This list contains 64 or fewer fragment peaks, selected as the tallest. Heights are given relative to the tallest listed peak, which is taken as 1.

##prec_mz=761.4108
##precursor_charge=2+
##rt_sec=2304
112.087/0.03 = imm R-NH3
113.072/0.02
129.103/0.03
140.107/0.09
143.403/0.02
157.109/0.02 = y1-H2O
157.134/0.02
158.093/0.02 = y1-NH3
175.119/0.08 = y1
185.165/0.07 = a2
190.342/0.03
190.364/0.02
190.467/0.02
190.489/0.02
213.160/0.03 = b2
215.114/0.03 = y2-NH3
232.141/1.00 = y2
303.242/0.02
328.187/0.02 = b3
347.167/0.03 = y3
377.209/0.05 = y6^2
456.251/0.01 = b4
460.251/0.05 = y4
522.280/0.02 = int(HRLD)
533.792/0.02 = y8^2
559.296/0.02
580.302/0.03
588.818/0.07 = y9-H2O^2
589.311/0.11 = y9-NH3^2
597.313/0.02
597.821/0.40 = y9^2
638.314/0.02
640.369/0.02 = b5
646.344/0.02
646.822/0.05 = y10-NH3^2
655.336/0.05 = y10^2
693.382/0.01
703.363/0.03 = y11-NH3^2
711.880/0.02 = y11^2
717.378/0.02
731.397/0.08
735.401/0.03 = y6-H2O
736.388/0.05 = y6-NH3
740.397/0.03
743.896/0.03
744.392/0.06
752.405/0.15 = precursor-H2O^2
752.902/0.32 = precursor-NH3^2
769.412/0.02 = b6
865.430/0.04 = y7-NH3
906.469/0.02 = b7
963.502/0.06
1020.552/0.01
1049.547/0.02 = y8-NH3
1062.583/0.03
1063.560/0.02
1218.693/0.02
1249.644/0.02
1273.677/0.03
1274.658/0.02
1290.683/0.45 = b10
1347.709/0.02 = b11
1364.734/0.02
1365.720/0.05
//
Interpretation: VLDQK(prop)EHRLDGR
Est. probability: 90%
Modified residues: propionylation on K5
Formula: C64H108N22O21
Theoretical neutral mass: 1520.8059 Da
Precursor mass error: +0.7 ppm
Explained intensity: 79%
Bonds covered: 11 of 11
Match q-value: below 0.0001
Organism: Homo sapiens
Measured neutral mass: 1520.807 Da
Order not fixed by the main ion series: none

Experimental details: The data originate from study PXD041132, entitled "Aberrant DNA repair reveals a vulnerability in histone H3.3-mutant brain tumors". The sample analysed here came from Homo sapiens. The sample: strain: U2OS; material: cells (histone gel bands from total extract). Digested with trypsin. Spectra were acquired by HCD fragmentation; the instrument was Q Exactive HF.